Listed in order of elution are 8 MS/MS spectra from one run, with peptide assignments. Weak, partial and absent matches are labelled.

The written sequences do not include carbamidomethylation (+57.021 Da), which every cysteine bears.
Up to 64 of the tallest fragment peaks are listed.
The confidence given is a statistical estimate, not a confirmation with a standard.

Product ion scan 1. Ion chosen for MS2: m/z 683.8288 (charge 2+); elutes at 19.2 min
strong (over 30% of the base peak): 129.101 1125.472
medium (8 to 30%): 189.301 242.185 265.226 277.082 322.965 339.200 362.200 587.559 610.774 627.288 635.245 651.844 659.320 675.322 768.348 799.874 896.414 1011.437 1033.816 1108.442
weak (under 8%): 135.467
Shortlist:
- LKNDQSW[+3.9949]ENTK (confidence 85%)
- none of these (confidence 15%)
Precursor mass error: -6.9 ppm | Share of listed intensity explained: 72% | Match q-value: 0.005
Peak labels:
ion	m/z
y3	362.200
y6	768.348
y7	896.414
y8	1011.437
y9	1125.472
y10^2	627.288
b2	242.185
b10^2	610.774
y1-18	129.101
y9-17	1108.442
b3-17	339.200
precursor-17^2	675.322

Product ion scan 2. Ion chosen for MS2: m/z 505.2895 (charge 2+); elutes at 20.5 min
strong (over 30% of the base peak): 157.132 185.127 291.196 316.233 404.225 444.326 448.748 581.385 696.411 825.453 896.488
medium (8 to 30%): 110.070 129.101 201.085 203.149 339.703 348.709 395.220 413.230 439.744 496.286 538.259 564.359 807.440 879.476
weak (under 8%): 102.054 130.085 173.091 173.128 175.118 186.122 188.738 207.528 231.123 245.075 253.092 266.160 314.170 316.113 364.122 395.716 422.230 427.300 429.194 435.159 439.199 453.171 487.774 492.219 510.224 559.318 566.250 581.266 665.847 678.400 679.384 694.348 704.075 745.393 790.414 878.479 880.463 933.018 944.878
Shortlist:
- LAEDHKIR[+28.0313] (confidence 90%)
Precursor mass error: -7.1 ppm | Share of listed intensity explained: 84% | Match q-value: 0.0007
Peak labels:
ion	m/z
y1	203.149
y2	316.233
y3	444.326
y4	581.385
y4^2	291.196
y5	696.411
y5^2	348.709
y6	825.453
y6^2	413.230
y7	896.488
y7^2	448.748
b2	185.127
b3	314.170
b4	429.194
b5	566.250
b6	694.348
y1-17	186.122
y3-17	427.300
y4-17	564.359
y5-18	678.400
y5-17	679.384
y5-18^2	339.703
y7-18	878.479
y7-18^2	439.744
a2	157.132
a5	538.259
precursor-18^2	496.286
int. AE-28	173.091
int. AE	201.085
int. ED	245.075
int. DH	253.092
int. HK	266.160
int. AED	316.113
int. AEDH	453.171
int. EDHK	510.224
E immonium	102.054
H immonium	110.070

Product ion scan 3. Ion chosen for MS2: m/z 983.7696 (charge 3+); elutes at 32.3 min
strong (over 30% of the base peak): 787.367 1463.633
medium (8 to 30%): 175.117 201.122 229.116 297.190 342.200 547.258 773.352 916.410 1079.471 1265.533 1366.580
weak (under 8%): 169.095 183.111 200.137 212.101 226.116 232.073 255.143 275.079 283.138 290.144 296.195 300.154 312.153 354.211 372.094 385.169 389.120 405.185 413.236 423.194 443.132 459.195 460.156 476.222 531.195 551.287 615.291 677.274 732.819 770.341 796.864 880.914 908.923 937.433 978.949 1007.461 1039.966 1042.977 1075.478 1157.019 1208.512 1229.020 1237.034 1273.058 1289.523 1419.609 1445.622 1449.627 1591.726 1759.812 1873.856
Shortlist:
- LDIACNNAGM[+15.9949]GGPAKPTGEYEPE[+14.0157]AWDR (confidence 85%)
- none of these (confidence 15%)
Precursor mass error: -6.8 ppm | Share of listed intensity explained: 82% | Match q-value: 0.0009
Peak labels:
ion	m/z
y1	175.117
y2	290.144
y3	476.222
y4	547.258
y6	787.367
y7	916.410
y8	1079.471
y9	1208.512
y10	1265.533
y11	1366.580
y12	1463.633
y13	1591.726
y15	1759.812
y16^2	908.923
y17	1873.856
y17^2	937.433
b2	229.116
b3	342.200
b4	413.236
y3-17	459.195
y6-17	770.341
y12-18	1445.622
b24-17^2	1229.020
a2	201.122
int. PA	169.095
int. AK	200.137
int. GGP	212.101
int. GPA	226.116
int. AC	232.073
int. CN	275.079
int. GGPA	283.138
int. PAK	297.190
int. DIA	300.154
int. PE[+14.0157]A	312.153
int. GPAK	354.211
int. PTGE	385.169
int. CNN	389.120
int. ACNN	460.156
int. PTGEYE	677.274

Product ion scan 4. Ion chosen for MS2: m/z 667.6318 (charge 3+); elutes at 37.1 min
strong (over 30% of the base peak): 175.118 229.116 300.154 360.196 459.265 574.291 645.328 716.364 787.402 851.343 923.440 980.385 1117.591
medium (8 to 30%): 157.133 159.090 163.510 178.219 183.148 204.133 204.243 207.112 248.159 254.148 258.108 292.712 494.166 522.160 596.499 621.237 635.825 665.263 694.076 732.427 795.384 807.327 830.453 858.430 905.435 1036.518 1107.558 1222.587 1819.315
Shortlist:
- LPTEAEWEYAAAADVGQR and an aluminium ion in place of three protons (+23.958 Da), position not fixed by the fragments (confidence 90%)
Peak labels:
ion	m/z
y1	175.118
y3	360.196
y4	459.265
y5	574.291
y6	645.328
y7	716.364
y8	787.402
y9	858.430
b6	665.263
b7	851.343
b8	980.385
a2	183.148
int. AAD	258.108
W immonium	159.090

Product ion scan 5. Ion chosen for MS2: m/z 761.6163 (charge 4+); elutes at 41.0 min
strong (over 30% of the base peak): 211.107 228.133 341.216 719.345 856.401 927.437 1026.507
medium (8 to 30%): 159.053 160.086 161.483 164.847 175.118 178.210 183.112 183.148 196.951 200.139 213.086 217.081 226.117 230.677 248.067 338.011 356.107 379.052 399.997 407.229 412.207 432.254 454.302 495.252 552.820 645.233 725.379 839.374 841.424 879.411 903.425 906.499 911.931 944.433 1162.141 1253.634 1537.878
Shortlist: no reliable match

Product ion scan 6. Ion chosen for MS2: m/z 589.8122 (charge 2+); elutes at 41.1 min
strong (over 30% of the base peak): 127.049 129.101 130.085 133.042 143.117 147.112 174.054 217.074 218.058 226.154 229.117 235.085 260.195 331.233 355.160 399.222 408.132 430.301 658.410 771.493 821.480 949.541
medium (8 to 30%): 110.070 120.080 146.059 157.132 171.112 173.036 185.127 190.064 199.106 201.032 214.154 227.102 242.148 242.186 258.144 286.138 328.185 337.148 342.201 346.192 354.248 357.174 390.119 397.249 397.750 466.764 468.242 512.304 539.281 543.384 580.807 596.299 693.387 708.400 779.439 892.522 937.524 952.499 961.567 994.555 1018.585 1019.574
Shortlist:
- CGW[+3.9949]LDLVALK (confidence 90%)
Precursor mass error: -5.7 ppm | Share of listed intensity explained: 47% | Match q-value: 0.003
Peak labels:
ion	m/z
y1	147.112
y2	260.195
y3	331.233
y4	430.301
y5	543.384
y6	658.410
y7	771.493
y8	961.567
y9	1018.585
b2	218.058
b3	408.132
y1-18	129.101
y1-17	130.085
y2-18	242.186
b3-18	390.119
a1	133.042
a2	190.064
precursor-18^2	580.807
int. DLV	328.185
int. LDL	342.201
int. DLVA	399.222

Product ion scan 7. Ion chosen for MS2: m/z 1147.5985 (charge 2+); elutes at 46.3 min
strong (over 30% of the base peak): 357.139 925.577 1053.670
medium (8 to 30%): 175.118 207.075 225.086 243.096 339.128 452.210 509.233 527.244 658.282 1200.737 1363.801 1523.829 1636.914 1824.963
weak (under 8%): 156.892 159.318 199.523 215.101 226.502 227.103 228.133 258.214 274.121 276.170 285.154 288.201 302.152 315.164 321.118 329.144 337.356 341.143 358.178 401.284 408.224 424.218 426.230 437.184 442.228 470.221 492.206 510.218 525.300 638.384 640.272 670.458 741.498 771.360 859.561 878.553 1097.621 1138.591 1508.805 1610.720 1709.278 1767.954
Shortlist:
- [+42.0106]-EANIGMLCYFKPSAGLVILR (confidence 70%)
- none of these (confidence 30%)
Peak labels:
ion	m/z
y1	175.118
y2	288.201
y3	401.284
y6	670.458
y7	741.498
y9	925.577
y10	1053.670
y11	1200.737
y12	1363.801
y13	1523.829
y14	1636.914
y15	1767.954
y16	1824.963
b2	243.096
b3	357.139
b4	470.221
b5	527.244
b6	658.282
b7	771.360
b2-18	225.086
b3-18	339.128
b4-18	452.210
b5-18	509.233
b5-17	510.218
b6-18	640.272
a2	215.101
a3	329.144
a4	442.228
precursor-18^2	1138.591
int. NI	228.133
int. LC	274.121
int. FK	276.170
int. NIG	285.154
int. IGM	302.152
int. PSAGL	426.230
int. LCY	437.184
int. PSAGLV	525.300

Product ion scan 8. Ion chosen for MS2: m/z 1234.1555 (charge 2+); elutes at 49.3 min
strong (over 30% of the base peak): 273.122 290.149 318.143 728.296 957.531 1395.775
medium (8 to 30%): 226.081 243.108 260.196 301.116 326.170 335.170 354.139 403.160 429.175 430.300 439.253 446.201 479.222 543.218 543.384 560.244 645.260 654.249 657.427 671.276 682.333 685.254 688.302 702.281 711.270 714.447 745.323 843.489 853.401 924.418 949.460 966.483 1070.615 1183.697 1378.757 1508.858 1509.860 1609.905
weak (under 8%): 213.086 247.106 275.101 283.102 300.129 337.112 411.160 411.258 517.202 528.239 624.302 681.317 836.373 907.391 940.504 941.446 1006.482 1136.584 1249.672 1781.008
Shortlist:
- [+26.0157]-QYQNQGLTLPDLINEGNLGLIK (confidence 90%)
Precursor mass error: -6.2 ppm | Share of listed intensity explained: 68% | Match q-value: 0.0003
Peak labels:
ion	m/z
y2	260.196
y4	430.300
y5	543.384
y6	657.427
y7	714.447
y8	843.489
y9	957.531
y10	1070.615
y11	1183.697
y13	1395.775
y14	1508.858
y15	1609.905
b2	318.143
b3	446.201
b4	560.244
b5	688.302
b6	745.323
y9-17	940.504
y13-17	1378.757
b2-18	300.129
b2-17	301.116
b3-17	429.175
b4-17	543.218
b5-17	671.276
b6-17	728.296
b8-18	941.446
a2	290.149
int. PD	213.086
int. QN	243.108
int. LPD	326.170
int. LPDL	439.253
int. PDLINE	682.333
y14 13C	1509.860

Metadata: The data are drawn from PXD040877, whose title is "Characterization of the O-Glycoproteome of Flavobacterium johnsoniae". Species sampled: Flavobacterium johnsoniae UW101. The proteins underwent trypsin digestion. Instrument: Orbitrap Fusion Lumos.